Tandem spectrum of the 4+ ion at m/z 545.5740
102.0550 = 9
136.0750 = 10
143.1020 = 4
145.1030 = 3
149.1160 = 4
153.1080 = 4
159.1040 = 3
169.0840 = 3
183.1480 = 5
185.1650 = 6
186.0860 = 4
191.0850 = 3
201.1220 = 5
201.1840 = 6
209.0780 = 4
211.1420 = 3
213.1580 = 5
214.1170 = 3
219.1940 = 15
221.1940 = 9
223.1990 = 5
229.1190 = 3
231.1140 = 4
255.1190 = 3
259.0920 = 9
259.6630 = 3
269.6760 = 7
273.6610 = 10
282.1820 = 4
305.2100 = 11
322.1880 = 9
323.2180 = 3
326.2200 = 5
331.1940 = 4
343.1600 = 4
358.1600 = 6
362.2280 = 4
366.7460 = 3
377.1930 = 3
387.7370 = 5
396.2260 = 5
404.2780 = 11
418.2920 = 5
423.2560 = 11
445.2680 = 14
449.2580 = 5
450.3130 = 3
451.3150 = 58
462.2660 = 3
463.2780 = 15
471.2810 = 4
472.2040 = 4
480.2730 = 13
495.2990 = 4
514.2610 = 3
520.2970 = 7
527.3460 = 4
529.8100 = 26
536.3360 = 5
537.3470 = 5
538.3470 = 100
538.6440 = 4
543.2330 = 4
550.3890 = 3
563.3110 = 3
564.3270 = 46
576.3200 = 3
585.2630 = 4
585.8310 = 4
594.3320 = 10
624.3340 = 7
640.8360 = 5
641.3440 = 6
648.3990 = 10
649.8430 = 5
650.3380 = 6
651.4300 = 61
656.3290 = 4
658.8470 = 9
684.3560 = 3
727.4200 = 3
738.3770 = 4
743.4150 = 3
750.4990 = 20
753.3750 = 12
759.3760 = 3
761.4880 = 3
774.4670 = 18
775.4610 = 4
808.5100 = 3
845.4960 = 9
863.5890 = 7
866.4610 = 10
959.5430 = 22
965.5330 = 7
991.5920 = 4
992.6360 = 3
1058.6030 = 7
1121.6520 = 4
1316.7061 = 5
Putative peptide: (+304.21)-GTTPIANVEEIVLSK(+304.21) (high)
Calculated monoisotopic mass: 2178.2721 Da; Matched intensity: 58%; Backbone bonds with an ion: 13 of 14; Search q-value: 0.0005
Peak identities:
ion	m/z
Imm-E	102.0550
int(PI-CO)	183.1480
int(IV-CO)	185.1650
int(AN)	186.0860
int(LS)	201.1220
int(PI)	211.1420
int(IV)	213.1580
int(NV)	214.1170
int(VE)	229.1190
int(EE)	259.0920
y2(2+)	269.6760
int(PIA)	282.1820
tag ion	305.2100
y3(2+)	326.2200
int(NVE)	343.1600
int(VEE)	358.1600
b1	362.2280
y4-H2O(2+)	366.7460
b2-H2O	445.2680
y1	451.3150
b2	463.2780
int(NVEE)	472.2040
a3	536.3360
y2	538.3470
b3	564.3270
int(PIANVE)	624.3340
y3	651.4300
y4	750.4990
b5	774.4670
b6	845.4960
y5	863.5890
b7	959.5430
y6	992.6360
b8	1058.6030
y7	1121.6520
b10	1316.7061

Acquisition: Taxonomy: Phaeodactylum tricornutum. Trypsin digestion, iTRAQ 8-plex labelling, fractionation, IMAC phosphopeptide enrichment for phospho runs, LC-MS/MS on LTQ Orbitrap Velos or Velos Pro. Experimental condition: material: cells. Protein digestion was performed with trypsin. Source instrument: LTQ Orbitrap Velos.